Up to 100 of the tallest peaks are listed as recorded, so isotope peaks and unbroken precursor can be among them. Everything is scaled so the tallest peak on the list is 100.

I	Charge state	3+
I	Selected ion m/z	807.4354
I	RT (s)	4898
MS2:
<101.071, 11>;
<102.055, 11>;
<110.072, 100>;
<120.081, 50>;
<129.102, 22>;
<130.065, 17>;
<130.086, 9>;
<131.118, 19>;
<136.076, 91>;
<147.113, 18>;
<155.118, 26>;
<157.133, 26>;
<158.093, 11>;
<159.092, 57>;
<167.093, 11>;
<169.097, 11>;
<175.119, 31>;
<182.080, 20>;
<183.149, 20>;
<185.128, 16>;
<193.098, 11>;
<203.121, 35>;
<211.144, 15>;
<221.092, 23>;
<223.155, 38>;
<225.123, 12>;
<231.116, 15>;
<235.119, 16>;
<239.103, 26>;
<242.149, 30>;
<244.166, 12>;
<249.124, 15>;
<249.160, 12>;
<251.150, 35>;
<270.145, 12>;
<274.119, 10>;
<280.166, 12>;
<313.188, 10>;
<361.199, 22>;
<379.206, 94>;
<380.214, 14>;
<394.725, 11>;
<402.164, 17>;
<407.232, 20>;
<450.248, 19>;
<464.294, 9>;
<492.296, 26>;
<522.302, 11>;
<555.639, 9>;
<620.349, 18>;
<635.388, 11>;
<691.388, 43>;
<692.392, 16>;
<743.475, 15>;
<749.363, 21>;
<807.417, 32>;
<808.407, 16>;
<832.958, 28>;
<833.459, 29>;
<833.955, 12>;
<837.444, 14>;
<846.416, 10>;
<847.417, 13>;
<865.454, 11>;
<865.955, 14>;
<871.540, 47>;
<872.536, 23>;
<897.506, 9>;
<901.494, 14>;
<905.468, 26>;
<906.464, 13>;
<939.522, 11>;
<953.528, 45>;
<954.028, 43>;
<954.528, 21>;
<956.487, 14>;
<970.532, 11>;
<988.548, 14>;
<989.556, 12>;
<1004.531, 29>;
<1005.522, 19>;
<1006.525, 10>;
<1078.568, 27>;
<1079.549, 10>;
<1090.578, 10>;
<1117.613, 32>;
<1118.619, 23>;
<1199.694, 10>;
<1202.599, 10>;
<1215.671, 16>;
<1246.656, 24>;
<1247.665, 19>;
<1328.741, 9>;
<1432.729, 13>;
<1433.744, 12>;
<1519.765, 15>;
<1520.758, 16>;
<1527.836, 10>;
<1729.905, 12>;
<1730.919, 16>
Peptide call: LQHIQAPLSWELVRPHIYGY (99%)
PTMs: none
Formula: C115H170N30O28
Calculated monoisotopic mass: 2419.2801 Da
Mass error: +1.8 ppm
Intensity explained: 60%
Source protein: Thiol S-methyltransferase TMT1A (TMT1A, Q9H8H3)
Position in protein: 222-241
Taxon: Homo sapiens
Residues whose order the peaks leave open: L1-Q2, P15-H16
Fragment assignments:
| m/z | ion |
|---|---|
| 110.072 | imm H |
| 379.206 | b3 |
| 136.076 | imm Y |
| 159.092 | imm W |
| 953.528 | b16^2+ |
| 691.388 | b6 |
| 954.028 | b16^2+ M+1 |
| 223.155 | int. HI-CO |
| 251.150 | int. HI |
| 1117.613 | y9 |
| 242.149 | b2 |
| 1004.531 | y8 |
| 239.103 | y2 |
| 492.296 | b4 |
| 905.468 | y7 |
| 1246.656 | y10 |
| 1118.619 | y9 M+1 |
| 221.092 | y2-H2O |
| 361.199 | b3-H2O |
| 749.363 | y6 |
| 954.528 | b16^2+ M+2 |
| 182.080 | y1 |
| 183.149 | int. PL-CO |
| 1247.665 | y10 M+1 |
| 450.248 | int. HIQA |
| 620.349 | b5 |
| 402.164 | y3 |
| 1520.758 | y12 M+1 |
| 235.119 | int. PH |
| 1730.919 | y14 M+1 |
| 692.392 | b6 M+1 |
| 1519.765 | y12 |
| 211.144 | int. PL |
| 988.548 | b9 |
| 865.955 | y14^2+ M+1 |
| 956.487 | y16-NH3^2+ |
| 1432.729 | y11 |
| 906.464 | y7 M+1 |
| 1433.744 | y11 M+1 |
| 1729.905 | y14 |
| 989.556 | b9 M+1 |
| 225.123 | b2-NH3 |
| 102.055 | imm E |
| 865.454 | y14^2+ |
| 394.725 | b7^2+ |
| 101.071 | imm Q |
| 970.532 | b9-H2O |
| 169.097 | int. AP |
| 274.119 | int. SW |
| 313.188 | int. IQA |
| 464.294 | a4 |

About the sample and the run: Sample organism: Homo sapiens. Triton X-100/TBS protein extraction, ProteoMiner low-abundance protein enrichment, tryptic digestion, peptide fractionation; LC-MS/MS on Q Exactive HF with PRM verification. Experimental condition: material: liver tissue; method: LC-MS/MS, Q Exactive HF. Fragmentation was carried out by HCD.